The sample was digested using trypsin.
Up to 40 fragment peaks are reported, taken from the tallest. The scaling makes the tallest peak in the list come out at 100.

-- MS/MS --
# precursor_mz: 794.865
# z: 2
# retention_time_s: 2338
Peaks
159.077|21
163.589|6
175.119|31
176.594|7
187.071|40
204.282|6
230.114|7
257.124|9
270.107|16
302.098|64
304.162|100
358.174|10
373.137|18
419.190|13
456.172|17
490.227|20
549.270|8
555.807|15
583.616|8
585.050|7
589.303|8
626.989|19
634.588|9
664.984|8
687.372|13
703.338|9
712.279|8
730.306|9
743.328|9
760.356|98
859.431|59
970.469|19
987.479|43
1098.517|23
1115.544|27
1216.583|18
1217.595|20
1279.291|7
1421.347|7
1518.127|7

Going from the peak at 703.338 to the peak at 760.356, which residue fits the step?
Observed difference: 57.018. Matching residue: glycine (G). Residue mass: 57.021.

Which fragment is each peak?
175.119 (y1 +R) | 304.162 (y2 +E) | 419.190 (y3 +D) | 490.227 (y4 +A) | 589.303 (y5 +V) | 703.338 (y6 +N) | 760.356 (y7 +G) | 859.431 (y8 +V) | 987.479 (y9 +Q) | 1115.544 (y10 +Q) | 1216.583 (y11 +T) | 187.071 (b2 +DA) | 302.098 (b3 +D) | 373.137 (b4 +A) | 730.306 (b7 +TQQ) | 743.328 (y7-NH3) | 970.469 (y9-NH3) | 1098.517 (y10-NH3) | 549.270 (y10-H2O++) | 456.172 (b5-H2O) | 712.279 (b7-H2O) | 159.077 (a2) | 230.114 (internal TQ) | 257.124 (internal QQ) | 358.174 (internal TQQ) | 1217.595 (y11 13C)

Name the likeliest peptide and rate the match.
DADATQQVGNVADER (secure, 99%)